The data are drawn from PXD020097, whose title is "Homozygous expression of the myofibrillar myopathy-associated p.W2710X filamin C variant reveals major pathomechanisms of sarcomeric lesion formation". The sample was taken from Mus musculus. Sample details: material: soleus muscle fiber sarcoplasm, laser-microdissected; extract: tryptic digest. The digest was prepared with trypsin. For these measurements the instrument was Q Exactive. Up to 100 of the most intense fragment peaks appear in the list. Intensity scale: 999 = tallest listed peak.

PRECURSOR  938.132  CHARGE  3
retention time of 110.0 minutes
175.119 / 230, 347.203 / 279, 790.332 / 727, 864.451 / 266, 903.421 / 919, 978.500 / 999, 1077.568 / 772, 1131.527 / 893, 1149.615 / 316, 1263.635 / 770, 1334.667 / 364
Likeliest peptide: [+57.0215]-APSYGAGELLDFSLADAVNQEFLATR
Reliability: 30%
Competing matches: n/a
What each peak is:
m/z 978.50: y8
m/z 903.42: b9
m/z 1131.53: b11
m/z 1077.57: y9
m/z 1263.64: y11
m/z 790.33: b8
m/z 1334.67: y12
m/z 347.20: y3
m/z 864.45: y7
m/z 175.12: y1